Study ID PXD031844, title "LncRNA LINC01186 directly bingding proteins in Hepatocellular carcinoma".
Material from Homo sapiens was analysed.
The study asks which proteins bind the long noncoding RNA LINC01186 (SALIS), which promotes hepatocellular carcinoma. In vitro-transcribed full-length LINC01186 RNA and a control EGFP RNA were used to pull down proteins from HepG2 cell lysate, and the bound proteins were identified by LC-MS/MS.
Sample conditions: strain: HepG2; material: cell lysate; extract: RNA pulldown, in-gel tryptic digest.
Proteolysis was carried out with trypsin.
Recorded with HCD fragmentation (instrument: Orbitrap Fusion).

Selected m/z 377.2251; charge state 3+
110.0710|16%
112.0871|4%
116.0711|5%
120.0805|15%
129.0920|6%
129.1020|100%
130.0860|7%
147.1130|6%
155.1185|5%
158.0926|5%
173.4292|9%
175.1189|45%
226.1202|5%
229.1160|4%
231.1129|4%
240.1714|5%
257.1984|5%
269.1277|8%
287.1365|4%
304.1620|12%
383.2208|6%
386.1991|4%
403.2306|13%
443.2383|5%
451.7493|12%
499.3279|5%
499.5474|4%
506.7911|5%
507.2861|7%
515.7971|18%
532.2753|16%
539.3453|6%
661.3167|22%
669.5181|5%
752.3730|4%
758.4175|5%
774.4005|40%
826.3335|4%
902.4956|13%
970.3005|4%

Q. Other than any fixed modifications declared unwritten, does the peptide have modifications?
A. No, none to report.

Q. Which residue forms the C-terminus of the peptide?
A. Residue: arginine (R).

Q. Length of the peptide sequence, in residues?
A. It contains 9 residues.

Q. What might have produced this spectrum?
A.
1. VKKLEEVER: 99%

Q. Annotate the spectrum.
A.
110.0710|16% unassigned
112.0871|4% immonium R-NH3
116.0711|5% unassigned
120.0805|15% unassigned
129.0920|6% unassigned
129.1020|100% unassigned
130.0860|7% unassigned
147.1130|6% unassigned
155.1185|5% unassigned
158.0926|5% y1-NH3
173.4292|9% unassigned
175.1189|45% y1
226.1202|5% unassigned
229.1160|4% unassigned
231.1129|4% unassigned
240.1714|5% unassigned
257.1984|5% int. KK
269.1277|8% unassigned
287.1365|4% y2-NH3
304.1620|12% y2
383.2208|6% unassigned
386.1991|4% unassigned
403.2306|13% y3
443.2383|5% y7-NH3++
451.7493|12% y7++
499.3279|5% int. KKLE
499.5474|4% unassigned
506.7911|5% y8-H2O++
507.2861|7% y8-NH3++
515.7971|18% y8++
532.2753|16% y4
539.3453|6% unassigned
661.3167|22% y5
669.5181|5% unassigned
752.3730|4% unassigned
758.4175|5% unassigned
774.4005|40% y6
826.3335|4% unassigned
902.4956|13% y7
970.3005|4% unassigned

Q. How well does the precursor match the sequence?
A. Computed m/z 377.2240, giving +2.8 ppm error.

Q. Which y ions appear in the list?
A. y1, y2, y3, y4, y5, y6, y7 and y8.

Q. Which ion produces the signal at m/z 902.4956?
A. The ion y7 gives the peak at m/z 902.4956; it corresponds to the last 7 residues (KLEEVER), charge 1+.

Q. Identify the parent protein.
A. Eukaryotic translation initiation factor 3 subunit A (EIF3A, Q14152), residues 848 to 856.